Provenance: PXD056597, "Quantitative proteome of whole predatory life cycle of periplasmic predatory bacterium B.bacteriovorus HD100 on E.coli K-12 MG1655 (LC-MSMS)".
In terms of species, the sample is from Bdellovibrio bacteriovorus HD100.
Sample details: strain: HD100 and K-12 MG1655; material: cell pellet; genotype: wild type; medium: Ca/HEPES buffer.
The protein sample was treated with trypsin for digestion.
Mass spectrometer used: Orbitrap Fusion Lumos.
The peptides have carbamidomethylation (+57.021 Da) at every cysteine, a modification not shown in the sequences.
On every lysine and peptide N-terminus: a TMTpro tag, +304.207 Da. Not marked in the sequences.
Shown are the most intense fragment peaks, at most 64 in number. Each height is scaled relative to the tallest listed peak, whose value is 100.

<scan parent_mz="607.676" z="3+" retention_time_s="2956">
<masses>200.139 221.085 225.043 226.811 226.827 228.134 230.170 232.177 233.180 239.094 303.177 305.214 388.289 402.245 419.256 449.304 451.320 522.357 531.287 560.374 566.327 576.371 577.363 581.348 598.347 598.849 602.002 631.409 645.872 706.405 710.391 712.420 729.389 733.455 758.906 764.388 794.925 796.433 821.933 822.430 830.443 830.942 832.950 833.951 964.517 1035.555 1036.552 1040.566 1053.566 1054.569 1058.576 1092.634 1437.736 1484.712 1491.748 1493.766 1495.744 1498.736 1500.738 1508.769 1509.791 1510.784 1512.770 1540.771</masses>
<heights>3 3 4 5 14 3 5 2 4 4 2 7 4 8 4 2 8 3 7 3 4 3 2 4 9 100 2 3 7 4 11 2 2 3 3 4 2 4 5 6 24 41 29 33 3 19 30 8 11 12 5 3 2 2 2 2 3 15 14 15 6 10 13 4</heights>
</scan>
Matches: {"NFYKEEVQR": 0.90}
Modifications: only the fixed ones
Molecular formula: C70[13C]14H131N17[15N]4O23
Precursor neutral mass: 1820.006 Da
Order not fixed by the main ion series: Q8-R9
Annotated peaks: {"303.177": "y2", "305.214": "whole tag", "402.245": "y3", "419.256": "b1", "531.287": "y4", "566.327": "b2", "581.348": "b4^2+", "602.002": "prec-NH3^3+", "645.872": "b5^2+", "710.391": "b6^2+", "729.389": "b3", "1092.634": "y6"}